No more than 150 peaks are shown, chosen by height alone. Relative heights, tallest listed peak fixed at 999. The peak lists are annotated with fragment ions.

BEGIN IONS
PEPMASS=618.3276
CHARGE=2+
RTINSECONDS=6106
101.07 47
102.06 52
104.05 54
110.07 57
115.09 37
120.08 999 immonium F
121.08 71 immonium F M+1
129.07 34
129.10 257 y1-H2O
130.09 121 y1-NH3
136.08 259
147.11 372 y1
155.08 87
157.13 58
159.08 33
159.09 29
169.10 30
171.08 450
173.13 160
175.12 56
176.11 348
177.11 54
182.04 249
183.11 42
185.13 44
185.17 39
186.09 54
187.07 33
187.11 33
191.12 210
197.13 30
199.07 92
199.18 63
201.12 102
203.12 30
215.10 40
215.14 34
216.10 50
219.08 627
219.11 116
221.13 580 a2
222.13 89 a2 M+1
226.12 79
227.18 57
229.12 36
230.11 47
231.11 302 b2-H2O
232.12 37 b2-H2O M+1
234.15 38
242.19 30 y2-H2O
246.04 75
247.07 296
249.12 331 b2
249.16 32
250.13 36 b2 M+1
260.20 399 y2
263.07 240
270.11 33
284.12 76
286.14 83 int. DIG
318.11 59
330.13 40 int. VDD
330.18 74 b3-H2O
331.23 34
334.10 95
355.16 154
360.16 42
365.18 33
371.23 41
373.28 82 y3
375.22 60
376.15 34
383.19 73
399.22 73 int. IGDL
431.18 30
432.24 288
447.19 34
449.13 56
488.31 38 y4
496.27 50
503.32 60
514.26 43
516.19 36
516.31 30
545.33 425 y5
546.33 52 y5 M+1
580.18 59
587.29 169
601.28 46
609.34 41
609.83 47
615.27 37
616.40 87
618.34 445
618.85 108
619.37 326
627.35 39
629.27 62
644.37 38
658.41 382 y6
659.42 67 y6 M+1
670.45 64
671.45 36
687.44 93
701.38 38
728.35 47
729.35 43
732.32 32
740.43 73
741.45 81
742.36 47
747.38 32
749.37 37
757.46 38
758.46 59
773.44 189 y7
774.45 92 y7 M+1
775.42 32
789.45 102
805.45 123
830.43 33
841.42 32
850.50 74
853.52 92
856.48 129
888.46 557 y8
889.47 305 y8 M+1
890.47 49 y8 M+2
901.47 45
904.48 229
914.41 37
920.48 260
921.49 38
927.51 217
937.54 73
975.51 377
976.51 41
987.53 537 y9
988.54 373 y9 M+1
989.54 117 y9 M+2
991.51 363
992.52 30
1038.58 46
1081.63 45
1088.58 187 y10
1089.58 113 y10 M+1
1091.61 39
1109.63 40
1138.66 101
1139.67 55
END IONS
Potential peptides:
1. FTVDDIGDLLK 0.99
PTMs: none
Precursor mass error: -3.1 ppm
Share of listed intensity explained: 41%
Bond coverage: 10 of 10
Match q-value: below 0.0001
Neutral mass: 1234.641 Da
Order not fixed by the main ion series: none

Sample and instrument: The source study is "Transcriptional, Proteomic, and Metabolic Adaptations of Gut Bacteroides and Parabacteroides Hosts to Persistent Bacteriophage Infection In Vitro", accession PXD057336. Proteins were proteolysed with trypsin. Which instrument and fragmentation? Orbitrap Exploris 480 and HCD.